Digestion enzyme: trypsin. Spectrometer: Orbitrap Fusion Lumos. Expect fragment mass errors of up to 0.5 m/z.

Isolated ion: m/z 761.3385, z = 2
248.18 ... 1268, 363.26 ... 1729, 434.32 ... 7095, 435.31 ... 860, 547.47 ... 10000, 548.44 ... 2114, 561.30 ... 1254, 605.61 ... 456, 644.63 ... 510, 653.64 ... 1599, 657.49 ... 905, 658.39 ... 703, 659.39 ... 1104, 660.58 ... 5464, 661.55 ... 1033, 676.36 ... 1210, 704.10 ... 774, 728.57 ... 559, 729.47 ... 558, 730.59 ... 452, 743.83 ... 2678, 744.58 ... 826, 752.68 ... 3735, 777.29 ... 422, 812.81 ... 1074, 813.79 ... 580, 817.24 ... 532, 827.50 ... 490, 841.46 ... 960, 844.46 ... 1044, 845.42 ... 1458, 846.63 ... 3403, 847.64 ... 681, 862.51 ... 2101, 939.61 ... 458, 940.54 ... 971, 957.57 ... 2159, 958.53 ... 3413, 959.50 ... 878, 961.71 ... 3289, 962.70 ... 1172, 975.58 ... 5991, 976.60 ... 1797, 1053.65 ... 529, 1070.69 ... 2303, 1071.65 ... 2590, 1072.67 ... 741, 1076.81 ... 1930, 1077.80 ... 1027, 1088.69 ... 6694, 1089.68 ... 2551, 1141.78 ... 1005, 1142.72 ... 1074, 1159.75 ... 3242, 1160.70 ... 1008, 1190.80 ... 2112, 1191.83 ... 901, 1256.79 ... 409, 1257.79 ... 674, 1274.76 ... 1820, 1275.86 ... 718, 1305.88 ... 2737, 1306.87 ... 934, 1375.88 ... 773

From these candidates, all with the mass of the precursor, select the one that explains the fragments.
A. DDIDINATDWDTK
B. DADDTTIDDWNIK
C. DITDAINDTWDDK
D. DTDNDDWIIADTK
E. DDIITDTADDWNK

Answer: D
Looking at matched b and y ions, we get 6 for A, 4 for B, 5 for C, 20 for D and 3 for E.

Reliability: firm, 99%
Fragment ions: 363.26 = y3; 434.32 = y4; 435.31 = y4 M+1; 547.47 = y5; 548.44 = y5 M+1; 561.30 = b5; 644.63 = y11-H2O++; 653.64 = y11++; 659.39 = b6-NH3; 660.58 = y6; 661.55 = y6 M+1; 676.36 = b6; 704.10 = y12++; 752.68 = p-H2O++; 844.46 = b7-H2O; 845.42 = b7-NH3; 846.63 = y7; 847.64 = y7 M+1; 862.51 = b7; 957.57 = b8-H2O; 958.53 = b8-NH3; 959.50 = b8-NH3 M+1; 961.71 = y8; 962.70 = y8 M+1; 975.58 = b8; 976.60 = b8 M+1; 1070.69 = b9-H2O; 1071.65 = b9-NH3; 1072.67 = b9-NH3 M+1; 1076.81 = y9; 1077.80 = y9 M+1; 1088.69 = b9; 1089.68 = b9 M+1; 1141.78 = b10-H2O; 1142.72 = b10-NH3; 1159.75 = b10; 1160.70 = b10 M+1; 1190.80 = y10; 1191.83 = y10 M+1; 1256.79 = b11-H2O; 1257.79 = b11-NH3; 1274.76 = b11; 1275.86 = b11 M+1; 1305.88 = y11; 1306.87 = y11 M+1; 1375.88 = b12